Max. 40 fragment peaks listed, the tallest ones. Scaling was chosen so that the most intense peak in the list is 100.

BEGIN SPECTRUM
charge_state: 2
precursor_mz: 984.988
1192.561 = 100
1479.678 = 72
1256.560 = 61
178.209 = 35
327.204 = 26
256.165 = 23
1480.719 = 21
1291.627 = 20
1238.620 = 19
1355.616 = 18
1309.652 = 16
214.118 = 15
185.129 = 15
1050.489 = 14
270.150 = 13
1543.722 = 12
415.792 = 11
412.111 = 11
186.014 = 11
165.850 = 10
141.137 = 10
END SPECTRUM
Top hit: LAAAVSTVSGVNDM(+15.99)VAEYR - strong, 90%
Chemical formula: C83H137N23O30S
Calculated mass: 1967.9622 Da
Intensity explained: 54%
Backbone bonds with an ion: 6 of 18
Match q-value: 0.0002
Protein match: Nesprin-1-like isoform X1 (LOC113497210, A0A7E5VVT2)
Residues whose order the peaks leave open: L1-A2, S6-T7, S9-R19
Peak assignments:
185.129  b2
214.118  internal-AAA
256.165  b3
327.204  b4
1192.561  y11-CH4SO
1256.560  y11
1291.627  y12-CH4SO
1355.616  y12
1543.722  y14

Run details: The study covers Spodoptera frugiperda and Trichoplusia ni. Recorded for this sample: strain: High Five; material: cells; extract: tryptic peptides, high pH reversed-phase prefractionated; method: MaxQuant Andromeda peak list, HCD FTMS. Enzyme used for proteolysis: trypsin. Charge deconvolution was applied to those fragments whose charge was readable.